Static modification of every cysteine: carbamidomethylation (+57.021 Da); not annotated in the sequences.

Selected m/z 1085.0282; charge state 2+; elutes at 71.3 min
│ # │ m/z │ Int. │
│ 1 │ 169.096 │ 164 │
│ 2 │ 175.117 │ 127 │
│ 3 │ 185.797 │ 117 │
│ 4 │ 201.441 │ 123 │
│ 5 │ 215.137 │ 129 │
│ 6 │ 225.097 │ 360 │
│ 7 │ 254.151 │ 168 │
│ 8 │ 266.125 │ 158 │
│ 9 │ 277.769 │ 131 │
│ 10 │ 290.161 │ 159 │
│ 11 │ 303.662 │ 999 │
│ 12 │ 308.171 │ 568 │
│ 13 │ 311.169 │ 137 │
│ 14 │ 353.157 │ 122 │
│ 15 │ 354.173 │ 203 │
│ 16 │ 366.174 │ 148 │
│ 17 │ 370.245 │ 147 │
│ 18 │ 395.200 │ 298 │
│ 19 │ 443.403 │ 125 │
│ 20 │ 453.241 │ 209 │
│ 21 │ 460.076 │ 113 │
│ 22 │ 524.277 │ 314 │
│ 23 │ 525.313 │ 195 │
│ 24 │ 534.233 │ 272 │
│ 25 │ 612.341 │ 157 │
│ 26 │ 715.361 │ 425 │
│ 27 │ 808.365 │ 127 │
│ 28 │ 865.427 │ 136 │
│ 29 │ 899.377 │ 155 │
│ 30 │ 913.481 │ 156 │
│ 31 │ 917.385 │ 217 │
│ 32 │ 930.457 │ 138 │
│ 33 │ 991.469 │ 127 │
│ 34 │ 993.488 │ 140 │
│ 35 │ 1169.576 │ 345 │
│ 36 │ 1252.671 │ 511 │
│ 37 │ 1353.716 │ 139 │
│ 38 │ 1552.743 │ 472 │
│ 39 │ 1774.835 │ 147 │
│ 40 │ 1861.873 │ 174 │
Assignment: VAHSFNCTPIEGMLSHQLK
Estimated probability: 0.90
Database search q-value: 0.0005
Taxon: Homo sapiens
Assigned peaks:
308.171 b3
1252.671 y11
395.200 b4
917.385 b8
525.313 y4
1861.873 y16
290.161 b3-H2O
612.341 y5
913.481 y8
899.377 b8-H2O
370.245 y3-H2O
1774.835 y15
1353.716 y12
991.469 y17-NH3++
353.157 int. SHQ

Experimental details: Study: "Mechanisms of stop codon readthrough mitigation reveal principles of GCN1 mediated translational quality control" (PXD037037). Species in the dataset: Caenorhabditis elegans and Homo sapiens. The proteins had been digested by trypsin. The instrument was Q Exactive HF, and the fragmentation method was HCD.